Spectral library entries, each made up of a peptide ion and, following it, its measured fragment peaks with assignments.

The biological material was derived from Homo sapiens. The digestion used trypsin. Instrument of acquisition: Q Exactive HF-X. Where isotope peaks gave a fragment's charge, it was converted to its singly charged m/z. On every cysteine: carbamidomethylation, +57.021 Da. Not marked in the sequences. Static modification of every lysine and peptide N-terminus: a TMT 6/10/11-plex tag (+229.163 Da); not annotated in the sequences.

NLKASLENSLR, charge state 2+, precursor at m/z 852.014
155.1263 (2)
156.1234 (2)
158.0927 (1) "y1-17"
158.1365 (1)
175.1194 (11) "y1"
230.1709 (11) "cleaved tag"
288.2039 (2) "y2"
316.2189 (1) "a1"
344.2139 (6) "b1"
375.2360 (1) "y3"
457.2985 (2) "b2"
472.2524 (1) "y4-17"
489.2791 (6) "y4"
765.4624 (1)
786.5618 (1) "a3"
814.5569 (4) "b3"
819.4432 (1)
843.5127 (3)
857.5995 (2) "a4"
885.5939 (2) "b4"
889.4765 (1) "y8"
890.4786 (2)
973.6308 (2)
1057.7158 (2) "a6"
1059.6353 (1)
1085.7111 (2) "b6"
1214.7535 (3) "b7"
1247.7371 (4)
1329.7994 (7)
1360.8226 (5)
1387.8347 (3)
1398.8195 (2)
1416.8324 (7)
1457.8383 (1)
1474.8652 (3)
1511.8586 (2)
1528.8794 (6)
1531.8848 (5)
1546.9030 (28)
1548.9089 (22)
1643.9976 (3)
1669.9771 (2)
1674.0189 (1)
1687.0039 (15)
1704.0304 (100)
Reliability: very strong

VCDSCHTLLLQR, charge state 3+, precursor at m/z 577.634
110.0715 (100) "H immonium"
112.0872 (7) "R-17 immonium"
116.0708 (7)
133.0434 (22) "C(cam) immonium"
136.0761 (5)
155.0819 (7)
158.0929 (12) "y1-17"
175.1195 (62) "y1"
212.1036 (14)
214.2320 (9)
215.1397 (8) "int. TL"
229.1301 (5)
230.1709 (41) "cleaved tag"
286.1518 (10) "y2-17"
287.1926 (5)
301.2444 (7) "a1"
303.1788 (5) "y2"
328.2239 (7) "int. TLL"
329.2397 (13) "b1"
359.2408 (7)
382.2094 (5)
399.2359 (7) "y3-17"
400.2766 (5)
416.2623 (10) "y3"
489.2711 (9) "b2"
515.3040 (27)
529.3464 (23) "y4"
604.2975 (38) "b3"
642.4314 (29) "y5"
691.3307 (21) "b4"
699.4551 (5)
743.4786 (33) "y6"
744.4208 (5)
752.4139 (6)
760.3511 (8)
796.4451 (5)
823.3656 (29) "a5"
851.3607 (27) "b5"
862.5284 (8) "y7-18"
880.5400 (5) "y7"
960.4255 (11)
989.4216 (6)
1043.4633 (7)
1061.5624 (6)
1072.4583 (14)
1085.6731 (12)
1089.4668 (11) "b7"
1156.5460 (13)
1184.5400 (5) "b8-18"
1218.6863 (20)
1245.7054 (6)
1346.7533 (15)
1374.7487 (27)
1407.7384 (7)
1418.7261 (10)
1421.7465 (6)
1424.7451 (7)
1557.8358 (10)
1560.8394 (7)
1574.8545 (39)
1576.8591 (57)
1634.8656 (10)
1713.8826 (5)
1732.9811 (79)
Reliability: very strong

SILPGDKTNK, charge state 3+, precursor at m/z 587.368
110.0715 (6)
120.0811 (3)
158.0928 (5)
158.1365 (3)
173.1501 (7)
175.1194 (24)
175.1568 (3)
176.1600 (5)
186.1534 (4)
188.1601 (6)
214.2547 (4)
230.1709 (72) "cleaved tag"
248.1814 (4)
257.1581 (3)
271.1771 (5)
287.1915 (3)
289.2083 (5) "a1"
301.2079 (3)
317.2031 (23) "b1"
331.2187 (4)
376.2766 (11) "y1"
402.2923 (11) "a2"
412.2771 (3) "b2-18"
429.3035 (2)
430.2874 (31) "b2"
459.2774 (6)
474.8167 (11) "y4^2"
490.3199 (4) "y2"
497.3295 (4)
515.3765 (5) "a3"
543.3719 (27) "b3"
558.3458 (4)
581.7006 (3)
591.3677 (6) "y3"
718.3784 (2)
775.3990 (13)
791.5015 (7)
812.4741 (10) "b6"
845.4688 (4)
860.4886 (4)
888.4843 (6)
946.5153 (5)
949.6292 (19)
1018.5522 (23)
1020.5602 (17)
1061.6056 (21)
1063.6122 (12)
1120.6764 (3) "y6"
1174.6765 (90)
1174.6888 (3)
1217.7284 (40) "y7"
1331.8159 (9)
1373.8033 (3)
1385.8212 (4)
1403.8363 (4)
1443.8990 (2) "y9"
1446.8394 (10)
1450.8612 (4)
1452.8560 (3)
1531.9325 (7)
1585.9480 (4)
1603.9714 (76)
1717.0649 (3)
1761.0968 (100)
Reliability: very strong